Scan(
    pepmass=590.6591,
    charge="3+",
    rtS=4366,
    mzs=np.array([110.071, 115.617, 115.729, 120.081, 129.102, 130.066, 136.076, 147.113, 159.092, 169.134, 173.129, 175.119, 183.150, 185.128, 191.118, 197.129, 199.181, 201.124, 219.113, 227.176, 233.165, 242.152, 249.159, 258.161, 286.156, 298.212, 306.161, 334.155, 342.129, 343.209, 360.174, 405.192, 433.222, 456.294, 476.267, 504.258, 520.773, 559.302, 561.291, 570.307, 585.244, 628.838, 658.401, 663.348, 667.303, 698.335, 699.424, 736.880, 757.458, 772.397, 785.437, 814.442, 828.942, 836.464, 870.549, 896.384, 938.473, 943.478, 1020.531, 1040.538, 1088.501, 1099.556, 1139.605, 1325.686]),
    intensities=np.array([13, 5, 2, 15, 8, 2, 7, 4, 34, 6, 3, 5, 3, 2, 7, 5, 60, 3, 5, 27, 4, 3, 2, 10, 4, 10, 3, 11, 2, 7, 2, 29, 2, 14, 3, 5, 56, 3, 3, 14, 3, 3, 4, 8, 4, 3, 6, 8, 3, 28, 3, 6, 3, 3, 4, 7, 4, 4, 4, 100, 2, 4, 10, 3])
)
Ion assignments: y1 +R 175.119, y3 +PA 343.209, y4 +I 456.294, y7 +DKD 814.442, y8 +E 943.478, y9 +P 1040.538, y9²⁺ 520.773, y10 +V 1139.605, y10²⁺ 570.307, y11 +W 1325.686, y11²⁺ 663.348, y12²⁺ +F 736.880, y13²⁺ +A 772.397, y14²⁺ +I 828.942, b2 +II 227.176, b3 +A 298.212, a2 199.181, internal VP-CO 169.134, internal IA 185.128, internal AF-CO 191.118, internal VP 197.129, internal AF 219.113, internal WV-CO 258.161, internal WV 286.156, internal FW-CO 306.161, internal FW 334.155, internal PED 342.129, internal AFW 405.192, internal FWV 433.222, internal AFWV 504.258, internal PEDKDI 698.335, F immonium 120.081, W immonium 159.092
Peptide matches:
- IIAFWVPEDKDIPAR (99%)
PTMs: none | Calculated mass: 1768.9512 Da | Error: +2.4 ppm | Explained intensity: 81% | Bond coverage: 11 of 14 | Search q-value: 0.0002 | Species: Mus musculus | Neutral mass: 1768.955 Da | Peptide ends: one end was not made by the enzyme | Order not shown by the fragments: D9-D11, P13-A14

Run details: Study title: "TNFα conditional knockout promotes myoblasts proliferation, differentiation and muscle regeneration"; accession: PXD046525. Source organism: Mus musculus. Conditions of this sample: material: primary myoblasts; genotype: floxed control (Tnf flox); time: 2 days differentiation; extract: cytoplasmic protein fraction. Digestion of the proteins employed trypsin. MS/MS on Orbitrap Exploris 480, fragmentation by HCD.